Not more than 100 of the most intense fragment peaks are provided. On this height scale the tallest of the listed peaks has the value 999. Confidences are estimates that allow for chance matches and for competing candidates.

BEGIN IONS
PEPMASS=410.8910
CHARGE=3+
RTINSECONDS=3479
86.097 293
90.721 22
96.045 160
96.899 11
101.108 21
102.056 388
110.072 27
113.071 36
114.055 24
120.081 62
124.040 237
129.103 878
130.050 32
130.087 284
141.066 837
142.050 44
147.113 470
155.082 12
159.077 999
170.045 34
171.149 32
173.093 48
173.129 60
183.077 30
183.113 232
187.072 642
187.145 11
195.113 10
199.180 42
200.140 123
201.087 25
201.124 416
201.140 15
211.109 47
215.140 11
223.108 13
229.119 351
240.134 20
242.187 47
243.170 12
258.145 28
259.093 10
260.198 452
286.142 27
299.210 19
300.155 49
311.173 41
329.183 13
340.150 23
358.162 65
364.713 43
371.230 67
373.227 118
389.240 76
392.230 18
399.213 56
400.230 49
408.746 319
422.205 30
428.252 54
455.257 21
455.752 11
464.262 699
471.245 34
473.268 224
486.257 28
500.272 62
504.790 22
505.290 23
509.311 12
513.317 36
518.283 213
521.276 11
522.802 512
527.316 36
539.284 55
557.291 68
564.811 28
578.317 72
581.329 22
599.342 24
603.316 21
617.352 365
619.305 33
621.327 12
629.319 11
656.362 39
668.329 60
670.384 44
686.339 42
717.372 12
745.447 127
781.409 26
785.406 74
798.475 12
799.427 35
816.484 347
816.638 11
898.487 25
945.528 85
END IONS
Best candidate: GEVEAKVEELK
ID confidence: 99%
Mods: none
Monoisotopic mass: 1229.6503 Da
Mass error: +0.7 ppm
Intensity explained: 76%
Protein: Protein HTATIP2 (Htatip2, Q9Z2G9)
Position in protein: 148-158
Organism: Mus musculus
Interpreted peaks: 86.097 (immonium L/I) | 101.108 (immonium K) | 102.056 (immonium E) | 129.103 (y_1-H2O) | 130.087 (y_1-NH3) | 147.113 (y_1) | 159.077 (a_2) | 173.093 (internal EA-CO) | 183.077 (internal EA-H2O) | 187.072 (b_2) | 200.140 (internal AK) | 201.087 (internal EA) | 201.124 (internal EV-CO) | 211.109 (internal EV-H2O) | 229.119 (internal EV) | 242.187 (y_2-H2O) | 243.170 (y_2-NH3) | 258.145 (a_3) | 259.093 (internal EE) | 260.198 (y_2) | 286.142 (b_3) | 299.210 (internal AKV) | 300.155 (internal VEA) | 311.173 (internal EAK-H2O) | 329.183 (internal EAK) | 340.150 (internal EVE-H2O) | 358.162 (internal EVE) | 364.713 (y_6-NH3(2+)) | 371.230 (y_3-H2O) | 373.227 (y_6(2+)) | 389.240 (y_3) | 400.230 (y_7-NH3(2+)) | 408.746 (y_7(2+)) | 428.252 (internal VEAK) | 464.262 (y_8-H2O(2+)) | 471.245 (internal VEEL) | 473.268 (y_8(2+)) | 486.257 (internal KVEE) | 500.272 (y_4-H2O) | 518.283 (y_4) | 522.802 (y_9(2+)) | 578.317 (y_10-H2O(2+)) | 599.342 (y_5-H2O) | 617.352 (y_5) | 745.447 (y_6) | 798.475 (y_7-H2O) | 816.484 (y_7) | 945.528 (y_8)

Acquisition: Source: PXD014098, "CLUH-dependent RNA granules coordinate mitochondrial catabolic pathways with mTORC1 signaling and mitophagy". Derived from Mus musculus. The sample: material: primary hepatocytes; genotype: liver-specific Cluh knockout. enzyme=trypsin. Spectra were acquired by HCD fragmentation; the instrument was Q Exactive.